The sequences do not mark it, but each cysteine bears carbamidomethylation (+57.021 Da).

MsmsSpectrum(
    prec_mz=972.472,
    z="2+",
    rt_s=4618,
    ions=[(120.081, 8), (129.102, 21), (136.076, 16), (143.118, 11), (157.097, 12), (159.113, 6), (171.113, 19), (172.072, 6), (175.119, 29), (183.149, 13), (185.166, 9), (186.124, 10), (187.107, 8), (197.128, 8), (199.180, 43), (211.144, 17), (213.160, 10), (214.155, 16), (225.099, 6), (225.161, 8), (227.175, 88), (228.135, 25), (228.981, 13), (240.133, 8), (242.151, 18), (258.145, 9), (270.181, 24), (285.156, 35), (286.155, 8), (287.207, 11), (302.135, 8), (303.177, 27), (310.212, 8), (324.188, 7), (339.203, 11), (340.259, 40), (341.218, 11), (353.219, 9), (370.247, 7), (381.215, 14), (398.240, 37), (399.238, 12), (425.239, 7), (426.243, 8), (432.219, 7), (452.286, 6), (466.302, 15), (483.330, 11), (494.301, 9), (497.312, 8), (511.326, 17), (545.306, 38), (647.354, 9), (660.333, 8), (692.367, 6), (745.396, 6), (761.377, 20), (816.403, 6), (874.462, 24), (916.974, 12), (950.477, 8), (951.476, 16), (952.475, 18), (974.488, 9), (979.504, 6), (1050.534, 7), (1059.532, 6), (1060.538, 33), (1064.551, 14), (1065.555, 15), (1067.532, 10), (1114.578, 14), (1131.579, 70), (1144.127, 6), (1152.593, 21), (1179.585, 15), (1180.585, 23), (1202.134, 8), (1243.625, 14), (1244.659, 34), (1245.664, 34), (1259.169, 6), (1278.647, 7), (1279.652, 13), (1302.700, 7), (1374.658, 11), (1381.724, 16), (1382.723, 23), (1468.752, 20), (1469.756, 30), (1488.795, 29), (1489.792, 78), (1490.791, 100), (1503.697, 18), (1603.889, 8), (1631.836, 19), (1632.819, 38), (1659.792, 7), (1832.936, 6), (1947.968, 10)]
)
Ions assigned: 175.119 (y1 +R), 1114.578 (y9), 1243.625 (y10 +E), 1374.658 (y11 +M), 1503.697 (y12 +E), 1659.792 (y14 +GV), 172.072 (b2 +GN), 285.156 (b3 +I), 120.081 (immonium F)
Possible identities:
#1 GNIGVEMECATLFFLSR	good
Mods: only the fixed ones
Explained intensity: 8%
Bond coverage: 7 of 16
Measured neutral mass: 1942.929 Da
Order taken from the database: G1-N2, G4-V5, C9-S16
Likely interfering peptide: LGVQLVGLSVDSIYSHIAWLTDIEQR (3+), giving 171.113 (b2), 270.181 (b3), 303.177 (y2), 398.240 (b4), 432.219 (y3), 511.326 (b5), 545.306 (y4), 660.333 (y5), 761.377 (y6), 874.462 (y7), 1060.538 (y8), 1131.579 (y9), 1244.659 (y10), 1381.724 (y11), 1468.752 (y12)

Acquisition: The sample: organism: Metallosphaera javensis; material: whole cells; treatment: none (host monoculture). The digesting enzyme was trypsin. MS instrument: Orbitrap Exploris 480 | fragmentation: HCD.